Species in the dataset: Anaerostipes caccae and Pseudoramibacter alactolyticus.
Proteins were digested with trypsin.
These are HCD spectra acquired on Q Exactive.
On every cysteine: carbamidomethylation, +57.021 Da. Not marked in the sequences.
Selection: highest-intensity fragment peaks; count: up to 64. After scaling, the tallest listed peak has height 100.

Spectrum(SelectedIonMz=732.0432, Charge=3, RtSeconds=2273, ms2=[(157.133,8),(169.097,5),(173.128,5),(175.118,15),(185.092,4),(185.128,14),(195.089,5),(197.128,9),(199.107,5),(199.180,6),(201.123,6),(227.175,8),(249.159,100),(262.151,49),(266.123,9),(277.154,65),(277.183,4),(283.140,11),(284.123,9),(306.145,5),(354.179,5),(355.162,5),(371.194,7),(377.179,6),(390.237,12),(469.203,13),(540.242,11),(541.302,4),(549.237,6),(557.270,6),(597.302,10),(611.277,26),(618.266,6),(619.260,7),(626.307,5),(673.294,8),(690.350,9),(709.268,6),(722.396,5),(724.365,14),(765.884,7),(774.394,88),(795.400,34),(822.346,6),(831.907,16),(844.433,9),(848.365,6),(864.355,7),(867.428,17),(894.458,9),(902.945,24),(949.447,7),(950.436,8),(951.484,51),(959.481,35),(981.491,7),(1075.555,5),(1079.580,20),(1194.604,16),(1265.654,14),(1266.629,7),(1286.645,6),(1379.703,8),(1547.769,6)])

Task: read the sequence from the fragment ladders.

The precursor is at m/z 732.0432, its charge is 3+, and its neutral mass is 2193.108 Da.

y ladder, starting at 19.018 for water plus a proton, read from the C-terminus:
y1 175.118: +156.100 = R
y2 262.151: +87.033 = S
y3 377.179: +115.028 = D
y4 540.242: +163.063 = Y
y5 611.277: +71.035 = A
y6 724.365: +113.088 = L/I
y7 795.400: +71.035 = A
y8 894.458: +99.058 = V
y9 951.484: +57.026 = G
y10 1079.580: +128.096 = K
y11 1194.604: +115.024 = D
y12 1265.654: +71.050 = A
y13 1379.703: +114.049 = N
From the last y ion up to MH+: 814.41 = an open gap

Starting from a proton (1.007), the b series reads from the N-terminus:
b2 277.154: +276.147 = a gap that could be L/I + Y
b3 390.237: +113.083 = L/I

Given the precursor mass, the b ion at 390.237 and the y ion at 1379.703 break bonds that are 425.18 apart: an open gap

Reading, N- to C-terminus: [276.147]L[425.18]NADKGVALAYDSR (unresolved stretches are given as masses). Mass does not tell L from I, so L stands for either.

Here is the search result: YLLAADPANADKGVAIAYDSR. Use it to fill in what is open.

276.147: YL, 276.147 by calculation
425.18: AADPA, 425.191 by calculation
Whole peptide: calculated 2193.107 Da, measured 2193.108.

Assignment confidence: 99%
Peak labels: {"157.133": "int LA-CO", "169.097": "int PA", "175.118": "y(1)", "185.128": "int LA", "199.180": "int LL-CO", "227.175": "int LL", "249.159": "a(2)", "262.151": "y(2)", "277.154": "b(2)", "283.140": "int PAN", "284.123": "int ADP", "306.145": "y(5) 2+", "354.179": "int PANA", "355.162": "int AADP", "371.194": "int LAAD", "377.179": "y(3)", "390.237": "b(3)", "469.203": "int PANAD", "540.242": "y(4)", "597.302": "int PANADK", "611.277": "y(5)", "690.350": "y(13) 2+", "724.365": "y(6)", "765.884": "y(15)-NH3 2+", "774.394": "y(15) 2+", "795.400": "y(7)", "831.907": "y(16) 2+", "867.428": "y(17) 2+", "894.458": "y(8)", "902.945": "y(18) 2+", "951.484": "y(9)", "959.481": "y(19) 2+", "1079.580": "y(10)", "1194.604": "y(11)", "1265.654": "y(12)", "1379.703": "y(13)", "1547.769": "y(15)"}